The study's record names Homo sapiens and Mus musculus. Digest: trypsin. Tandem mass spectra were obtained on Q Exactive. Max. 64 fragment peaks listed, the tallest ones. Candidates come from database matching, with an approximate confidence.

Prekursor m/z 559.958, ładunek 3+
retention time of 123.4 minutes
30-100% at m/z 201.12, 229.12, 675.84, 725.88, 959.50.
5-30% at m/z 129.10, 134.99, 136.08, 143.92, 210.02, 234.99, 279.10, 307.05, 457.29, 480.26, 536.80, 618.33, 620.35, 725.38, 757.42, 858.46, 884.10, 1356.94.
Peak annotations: 457.29 (y4); 620.35 (y5); 757.42 (y6); 858.46 (y7); 959.50 (y8); 480.26 (y8^2); 536.80 (y9^2); 618.33 (y10^2); 675.84 (y11^2); 725.38 (y12^2); 229.12 (b2); 201.12 (a2); 279.10 (int DY); 136.08 (imm Y); 725.88 (y12^2 iso1)
Likeliest peptide: DLVDYITTHYKGPR (0.99)
Mods: none
Formula: C76H116N20O23
Calculated monoisotopic mass: 1676.8522 Da
Bond coverage: 9 of 13
Precursor neutral mass: 1676.852 Da
Stretches of unproven order: D1-L2, K11-R14